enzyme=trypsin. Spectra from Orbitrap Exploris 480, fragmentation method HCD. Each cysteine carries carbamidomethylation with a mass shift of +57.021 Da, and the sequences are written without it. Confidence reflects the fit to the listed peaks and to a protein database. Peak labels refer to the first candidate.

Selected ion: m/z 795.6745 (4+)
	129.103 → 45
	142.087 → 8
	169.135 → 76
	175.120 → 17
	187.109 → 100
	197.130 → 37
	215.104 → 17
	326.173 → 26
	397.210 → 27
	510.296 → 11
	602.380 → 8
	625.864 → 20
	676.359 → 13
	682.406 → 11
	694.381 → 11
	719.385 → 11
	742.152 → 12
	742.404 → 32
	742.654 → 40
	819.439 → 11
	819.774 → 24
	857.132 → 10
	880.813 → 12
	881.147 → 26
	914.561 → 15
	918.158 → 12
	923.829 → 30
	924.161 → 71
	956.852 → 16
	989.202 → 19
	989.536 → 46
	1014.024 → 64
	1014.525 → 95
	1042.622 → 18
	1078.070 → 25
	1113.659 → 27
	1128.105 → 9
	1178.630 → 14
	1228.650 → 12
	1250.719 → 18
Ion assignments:
- y1, 175.120
- y4, 602.380
- y7, 914.561
- y8, 1042.622
- y9, 1113.659
- y11²⁺, 682.406
- y16²⁺, 1014.024
- y17²⁺, 1078.070
- y20²⁺, 1228.650
- y20³⁺, 819.439
- y21³⁺, 857.132
- y22³⁺, 880.813
- y23³⁺, 923.829
- y24³⁺, 956.852
- y25³⁺, 989.202
- y25⁴⁺, 742.152
- b2, 215.104
- a2, 187.109
- internal VP-CO, 169.135
- internal VP, 197.130
- internal PVE, 326.173
- internal PVEA, 397.210
- internal PVEAL, 510.296
- y25⁴⁺ isotope, 742.404
- y25⁴⁺ 2nd isotope, 742.654
- y20³⁺ isotope, 819.774
- y22³⁺ isotope, 881.147
- y23³⁺ isotope, 924.161
- y25³⁺ isotope, 989.536
- y16²⁺ isotope, 1014.525
First choice: DVPVEALTTVKPYCNEIHAQAQLWLKR
Estimated probability: 99%
Mods: only the fixed ones; Theoretical neutral mass: 3178.6597 Da; Explained intensity: 85%; Cleavages seen: 14 of 26; Measured neutral mass: 3178.669 Da